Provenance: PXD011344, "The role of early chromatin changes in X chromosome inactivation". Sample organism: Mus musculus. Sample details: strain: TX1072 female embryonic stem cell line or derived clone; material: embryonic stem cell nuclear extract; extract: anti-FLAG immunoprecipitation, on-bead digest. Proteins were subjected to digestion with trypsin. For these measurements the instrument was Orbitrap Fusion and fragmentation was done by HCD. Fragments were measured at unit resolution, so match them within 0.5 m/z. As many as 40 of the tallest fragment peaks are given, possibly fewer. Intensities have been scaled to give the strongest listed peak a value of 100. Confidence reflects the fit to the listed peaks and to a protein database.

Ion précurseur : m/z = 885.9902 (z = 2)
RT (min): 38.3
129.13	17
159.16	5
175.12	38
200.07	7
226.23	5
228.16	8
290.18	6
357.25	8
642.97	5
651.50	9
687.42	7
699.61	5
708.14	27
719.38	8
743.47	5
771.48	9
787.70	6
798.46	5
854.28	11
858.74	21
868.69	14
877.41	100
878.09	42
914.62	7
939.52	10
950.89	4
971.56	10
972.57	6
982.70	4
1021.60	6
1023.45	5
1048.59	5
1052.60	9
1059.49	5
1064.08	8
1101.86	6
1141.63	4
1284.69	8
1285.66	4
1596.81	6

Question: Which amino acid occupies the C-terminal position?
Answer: R, that is, arginine.

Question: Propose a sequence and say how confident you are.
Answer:
1) NLELPRLSETSIKDR (secure)

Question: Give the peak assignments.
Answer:
* 175.12 = y1+
* 200.07 = a2+
* 228.16 = b2+
* 290.18 = y2+
* 357.25 = b3+
* 651.50 = y11++
* 708.14 = y12++
* 719.38 = y6+
* 877.41 = precursor-H2O++
* 1048.59 = y9+
* 1052.60 = b9+
* 1284.69 = y11-NH3+
* 1285.66 = y11-NH3+ isotope
* 1596.81 = b14+

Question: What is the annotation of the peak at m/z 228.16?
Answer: The peak at m/z 228.16 is b2+: the first 2 residues (NL), charge 1+.